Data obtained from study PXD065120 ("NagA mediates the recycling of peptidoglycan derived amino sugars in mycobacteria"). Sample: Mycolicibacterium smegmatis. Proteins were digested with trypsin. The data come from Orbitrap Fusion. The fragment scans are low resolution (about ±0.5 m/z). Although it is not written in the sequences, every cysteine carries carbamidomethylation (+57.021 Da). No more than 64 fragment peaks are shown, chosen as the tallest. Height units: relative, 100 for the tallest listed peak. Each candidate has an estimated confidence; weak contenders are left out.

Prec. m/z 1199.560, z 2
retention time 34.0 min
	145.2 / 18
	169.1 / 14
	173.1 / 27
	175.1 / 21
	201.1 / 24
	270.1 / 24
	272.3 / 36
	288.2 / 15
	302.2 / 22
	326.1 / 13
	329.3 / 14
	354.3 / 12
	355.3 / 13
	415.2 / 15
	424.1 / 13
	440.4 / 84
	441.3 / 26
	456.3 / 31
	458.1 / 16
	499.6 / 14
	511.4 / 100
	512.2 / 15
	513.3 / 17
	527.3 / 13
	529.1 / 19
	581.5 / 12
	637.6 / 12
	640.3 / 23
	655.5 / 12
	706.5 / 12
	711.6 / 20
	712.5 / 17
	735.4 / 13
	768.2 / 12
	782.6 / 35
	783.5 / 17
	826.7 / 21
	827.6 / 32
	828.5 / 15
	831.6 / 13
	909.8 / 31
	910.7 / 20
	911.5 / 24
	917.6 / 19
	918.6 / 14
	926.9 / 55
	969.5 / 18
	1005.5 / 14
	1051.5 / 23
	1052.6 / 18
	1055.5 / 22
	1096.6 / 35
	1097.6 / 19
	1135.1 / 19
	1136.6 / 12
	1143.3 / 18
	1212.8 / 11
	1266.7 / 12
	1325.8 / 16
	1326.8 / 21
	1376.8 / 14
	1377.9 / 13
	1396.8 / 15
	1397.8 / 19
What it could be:
1) TAEASSPATADAQTGEQAAEAPAPR - firm
Modified residues: none | Formula: C97H156N30O41 | Bonds covered: 13 of 24 | Species: Mycolicibacterium smegmatis | Neutral mass: 2397.105 Da | Residues the ladder does not order: T1-A2, A4-S6, P7-D11, Q13-T14, G15-Q17, P22-A23
Explained peaks:
* 511.4 = y5
* 440.4 = y4
* 926.9 = y19++
* 272.3 = y2
* 782.6 = y8
* 1096.6 = y11
* 173.1 = b2
* 441.3 = y4 iso1
* 640.3 = y6
* 302.2 = b3
* 1055.5 = b12-H2O
* 175.1 = y1
* 711.6 = y7
* 1097.6 = y11 iso1
* 145.2 = a2
* 783.5 = y8 iso1
* 1325.8 = y13
* 512.2 = y5 iso1
* 1396.8 = y14
* 355.3 = b4-H2O